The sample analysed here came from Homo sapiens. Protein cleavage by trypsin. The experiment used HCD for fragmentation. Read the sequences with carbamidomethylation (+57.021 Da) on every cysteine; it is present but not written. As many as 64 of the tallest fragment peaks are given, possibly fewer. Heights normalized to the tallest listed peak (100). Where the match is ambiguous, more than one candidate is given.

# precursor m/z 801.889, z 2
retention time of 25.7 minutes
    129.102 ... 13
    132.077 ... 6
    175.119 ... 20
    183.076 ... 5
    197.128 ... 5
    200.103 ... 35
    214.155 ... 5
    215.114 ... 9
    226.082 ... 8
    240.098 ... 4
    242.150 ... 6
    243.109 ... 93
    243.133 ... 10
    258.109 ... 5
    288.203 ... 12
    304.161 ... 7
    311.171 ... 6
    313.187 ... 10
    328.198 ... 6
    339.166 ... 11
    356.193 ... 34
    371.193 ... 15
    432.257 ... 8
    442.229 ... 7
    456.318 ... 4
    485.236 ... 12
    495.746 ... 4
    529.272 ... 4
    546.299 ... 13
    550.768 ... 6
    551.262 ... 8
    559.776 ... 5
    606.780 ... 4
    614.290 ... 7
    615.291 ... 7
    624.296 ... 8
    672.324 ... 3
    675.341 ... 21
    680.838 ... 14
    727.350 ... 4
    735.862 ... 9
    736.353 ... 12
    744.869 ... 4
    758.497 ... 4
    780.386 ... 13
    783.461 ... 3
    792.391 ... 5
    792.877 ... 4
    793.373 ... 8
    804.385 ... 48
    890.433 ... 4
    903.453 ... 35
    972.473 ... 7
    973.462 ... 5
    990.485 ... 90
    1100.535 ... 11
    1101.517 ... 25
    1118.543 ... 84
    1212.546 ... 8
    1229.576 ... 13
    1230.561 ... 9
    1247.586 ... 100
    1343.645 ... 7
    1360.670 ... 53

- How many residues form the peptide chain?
  13 residues.

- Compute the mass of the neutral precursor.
  The neutral mass is 1601.763 Da, from (m/z − 1.00728) × 2.

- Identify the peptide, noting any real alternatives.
  (carb)-AQLEQSVEENKER - very strong

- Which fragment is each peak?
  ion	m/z
y1+ +R	175.119
y2+ +E	304.161
y3+ +K	432.257
y4+ +N	546.299
y5+ +E	675.341
y6+ +E	804.385
y7+ +V	903.453
y8+ +S	990.485
y8++	495.746
y9+ +Q	1118.543
y9++	559.776
y10+ +E	1247.586
y10++	624.296
y11+ +L	1360.670
y11++	680.838
y12++ +Q	744.869
b2+ +(carb)-AQ	243.109
b3+ +L	356.193
b4+ +E	485.236
y4-NH3+	529.272
y8-H2O+	972.473
y8-NH3+	973.462
y9-H2O+	1100.535
y9-NH3+	1101.517
y9-H2O++	550.768
y9-NH3++	551.262
y10-H2O+	1229.576
y10-NH3+	1230.561
y10-H2O++	615.291
y11-NH3+	1343.645
y11-NH3++	672.324
y12-H2O++	735.862
y12-NH3++	736.353
b2-NH3+	226.082
b3-NH3+	339.166
a2+	215.114
a3+	328.198
parent-H2O++	792.877
parent-NH3++	793.373
QL-CO internal	214.155
EQ-H2O internal	240.098
QL internal	242.150
LE internal	243.133
EQ internal	258.109
QLE internal	371.193

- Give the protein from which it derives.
  Neurabin-2 (PPP1R9B, Q96SB3), residues 707 to 719.

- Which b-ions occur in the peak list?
  b2, b3 and b4.